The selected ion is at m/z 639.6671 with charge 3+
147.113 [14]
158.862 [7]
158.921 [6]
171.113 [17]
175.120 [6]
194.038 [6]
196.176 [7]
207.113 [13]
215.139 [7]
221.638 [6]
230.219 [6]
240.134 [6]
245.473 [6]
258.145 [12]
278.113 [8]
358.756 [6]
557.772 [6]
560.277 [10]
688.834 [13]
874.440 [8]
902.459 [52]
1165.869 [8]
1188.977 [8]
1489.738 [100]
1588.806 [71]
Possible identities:
#1 LGSAVITREDEC[Carbamidomethyl]GLALGR - highly likely
PTMs: carbamidomethylation on C12
Chemical formula: C79H137N25O28S
Error: +0.5 ppm
Cleavages seen: 7 of 17
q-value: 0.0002
Source protein: Probable delta-1-pyrroline-5-carboxylate synthase (alh-13, P54889)
Location: 88-105
Taxon: Caenorhabditis elegans
Neutral mass: 1915.979 Da
Residues the ladder does not order: T7-G17
Fragment matches: 171.113 b2, 175.120 y1, 215.139 internal IT, 240.134 b3-18, 258.145 b3, 688.834 y12^2+, 902.459 y17^2+, 1489.738 y13, 1588.806 y14

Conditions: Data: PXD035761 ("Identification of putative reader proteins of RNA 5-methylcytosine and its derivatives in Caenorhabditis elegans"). The sample was obtained from Caenorhabditis elegans. Whole-worm lysate pulldown with biotinylated modified RNA baits; TCEP reduction, iodoacetamide alkylation, Lys-C/trypsin digestion, C18 desalting; nano RP-LC (50 cm EASY-Spray C18, 4 h gradient) on Q Exactive, DDA top-15 HCD; MaxQuant, iBAQ. Protein cleavage by trypsin. Run on Q Exactive. Fragment peaks have been charge-reduced to 1+ wherever their charge could be determined.